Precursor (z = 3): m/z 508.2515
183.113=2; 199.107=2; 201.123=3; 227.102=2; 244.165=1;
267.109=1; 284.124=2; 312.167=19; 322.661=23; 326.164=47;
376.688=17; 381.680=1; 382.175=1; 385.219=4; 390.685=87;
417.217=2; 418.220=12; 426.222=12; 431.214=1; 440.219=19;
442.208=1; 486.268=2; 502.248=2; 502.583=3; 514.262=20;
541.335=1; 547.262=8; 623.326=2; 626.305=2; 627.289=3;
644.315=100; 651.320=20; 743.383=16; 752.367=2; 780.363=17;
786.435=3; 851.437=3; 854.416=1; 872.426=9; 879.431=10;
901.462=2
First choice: RVEEHEVPEGWR - near certain, 99%
Formula: C66H99N21O21
Theoretical neutral mass: 1521.7324 Da
Bond coverage: 7 of 11
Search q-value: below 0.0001
Protein: Calcofluor white hypersensitive protein (CTHT_0020100, G0S388)
Taxon: Chaetomium thermophilum
Observed mass: 1521.733 Da
Order not shown by the fragments: R1-E3, G10-R12
Fragment ions: 199.107 (internal-PE-CO) | 227.102 (internal-PE) | 267.109 (internal-EH) | 284.124 (internal-PEG) | 322.661 (y5++) | 326.164 (b5++) | 381.680 (b6-H2O++) | 382.175 (b6-NH3++) | 385.219 (b3) | 390.685 (b6++) | 418.220 (y3) | 431.214 (b7-H2O++) | 440.219 (b7++) | 486.268 (a4) | 502.248 (p-H2O+++) | 502.583 (p-H2O+++ isotope) | 514.262 (b4) | 547.262 (y4) | 623.326 (a5) | 626.305 (y5-H2O) | 627.289 (y5-NH3) | 644.315 (y5) | 651.320 (b5) | 743.383 (y6) | 752.367 (a6) | 780.363 (b6) | 851.437 (a7) | 854.416 (y7-H2O) | 872.426 (y7) | 879.431 (b7)

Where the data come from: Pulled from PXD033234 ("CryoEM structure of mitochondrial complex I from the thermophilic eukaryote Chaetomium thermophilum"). Sample origin: Thermochaetoides thermophila. Sample details: material: purified mitochondrial complex I. Cleavage enzyme: trypsin. How were the spectra acquired? On Orbitrap Fusion Lumos, using HCD.